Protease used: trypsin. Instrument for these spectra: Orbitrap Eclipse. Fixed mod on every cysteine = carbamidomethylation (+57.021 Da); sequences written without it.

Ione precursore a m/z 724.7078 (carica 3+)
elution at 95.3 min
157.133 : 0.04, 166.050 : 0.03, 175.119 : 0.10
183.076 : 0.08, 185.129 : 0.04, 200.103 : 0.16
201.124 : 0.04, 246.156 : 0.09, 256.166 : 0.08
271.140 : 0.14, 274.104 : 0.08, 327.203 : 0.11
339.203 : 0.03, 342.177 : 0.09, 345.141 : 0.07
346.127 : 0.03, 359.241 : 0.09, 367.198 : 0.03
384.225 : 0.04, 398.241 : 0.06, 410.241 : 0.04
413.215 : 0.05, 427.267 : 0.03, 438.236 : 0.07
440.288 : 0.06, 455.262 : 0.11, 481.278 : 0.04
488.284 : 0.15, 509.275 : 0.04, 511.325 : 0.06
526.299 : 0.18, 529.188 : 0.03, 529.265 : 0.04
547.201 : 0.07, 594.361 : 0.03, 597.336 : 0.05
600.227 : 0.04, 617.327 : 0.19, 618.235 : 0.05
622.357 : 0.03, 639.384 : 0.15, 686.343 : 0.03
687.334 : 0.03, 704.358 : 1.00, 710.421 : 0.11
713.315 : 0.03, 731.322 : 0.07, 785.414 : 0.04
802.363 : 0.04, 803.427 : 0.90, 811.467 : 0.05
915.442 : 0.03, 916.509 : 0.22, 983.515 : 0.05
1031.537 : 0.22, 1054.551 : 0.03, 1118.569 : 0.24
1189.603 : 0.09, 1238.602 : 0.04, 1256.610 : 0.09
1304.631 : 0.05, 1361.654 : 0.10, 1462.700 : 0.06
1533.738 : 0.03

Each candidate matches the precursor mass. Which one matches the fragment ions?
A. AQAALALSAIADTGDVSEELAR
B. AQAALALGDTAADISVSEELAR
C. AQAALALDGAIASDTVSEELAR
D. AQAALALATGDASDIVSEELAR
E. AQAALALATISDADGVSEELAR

Candidate D, AQAALALATGDASDIVSEELAR. Looking at matched b and y ions, we get 14 for A, 18 for B, 14 for C, 26 for D and 18 for E.

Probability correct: 99%
Fragment assignments:
internal AL-CO: 157.133
y1: 175.119
b2-NH3: 183.076
internal AL: 185.129
b2: 200.103
y2: 246.156
internal AAL: 256.166
b3: 271.140
internal TGD: 274.104
internal AALA: 327.203
b4: 342.177
internal ATGD: 345.141
internal SEE: 346.127
y3: 359.241
internal QAAL: 384.225
a5: 427.267
b5-NH3: 438.236
b5: 455.262
y4: 488.284
b6-NH3: 509.275
b6: 526.299
y5: 617.327
b7-NH3: 622.357
b7: 639.384
y6-H2O: 686.343
y6-NH3: 687.334
y6: 704.358
b8: 710.421
y7-H2O: 785.414
y7: 803.427
b9: 811.467
y8: 916.509
b11: 983.515
y9: 1031.537
b12: 1054.551
y10: 1118.569
y11: 1189.603
b14-H2O: 1238.602
b14: 1256.610
y12: 1304.631
y13: 1361.654
y14: 1462.700
y15: 1533.738